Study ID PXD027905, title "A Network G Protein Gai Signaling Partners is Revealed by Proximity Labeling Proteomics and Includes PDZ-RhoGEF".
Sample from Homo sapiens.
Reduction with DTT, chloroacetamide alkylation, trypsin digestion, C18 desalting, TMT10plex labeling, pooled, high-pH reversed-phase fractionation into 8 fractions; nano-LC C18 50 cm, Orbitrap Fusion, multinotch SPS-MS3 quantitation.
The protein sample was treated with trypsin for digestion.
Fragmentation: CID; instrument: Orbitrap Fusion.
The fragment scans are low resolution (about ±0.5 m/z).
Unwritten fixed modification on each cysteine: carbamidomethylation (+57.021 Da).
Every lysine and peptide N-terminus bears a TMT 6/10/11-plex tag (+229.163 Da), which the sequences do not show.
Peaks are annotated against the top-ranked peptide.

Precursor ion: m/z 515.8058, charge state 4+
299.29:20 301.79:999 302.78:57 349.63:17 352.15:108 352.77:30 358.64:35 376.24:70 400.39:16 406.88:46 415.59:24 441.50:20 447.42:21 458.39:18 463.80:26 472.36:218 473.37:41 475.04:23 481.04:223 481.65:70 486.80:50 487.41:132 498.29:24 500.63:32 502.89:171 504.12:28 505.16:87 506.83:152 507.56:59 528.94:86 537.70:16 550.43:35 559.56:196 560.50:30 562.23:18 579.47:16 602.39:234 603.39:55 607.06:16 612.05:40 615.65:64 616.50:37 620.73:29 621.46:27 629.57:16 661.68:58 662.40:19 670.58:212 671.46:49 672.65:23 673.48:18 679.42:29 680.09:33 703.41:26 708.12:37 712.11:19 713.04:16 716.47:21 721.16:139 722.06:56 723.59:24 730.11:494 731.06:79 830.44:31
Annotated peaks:
| m/z | ion |
|---|---|
| 376.24 | y1 |
| 505.16 | y2 |
| 602.39 | y3 |
| 301.79 | y3^2 |
| 703.41 | y4 |
| 352.15 | y4^2 |
| 502.89 | y7^2 |
| 559.56 | y8^2 |
| 723.59 | y11^2 |
| 487.41 | b3 |
| 716.47 | b5 |
| 830.44 | b6 |
| 472.36 | b7^2 |
| 528.94 | b8^2 |
| 730.11 | b12^2 |
| 670.58 | b11-18^2 |
| 721.16 | b12-18^2 |
| 603.39 | y3 iso1 |
Possible sequences: {"GISQTNLITTVTPEK": "99%"}
Modified residues: only the fixed ones
Precursor mass error: +0.5 ppm
Explained intensity: 65%
Bond coverage: 10 of 14
Protein: Band 4.1-like protein 3 (EPB41L3, Q9Y2J2)
Measured neutral mass: 2059.194 Da
Stretches of unproven order: G1-S3, T9-V11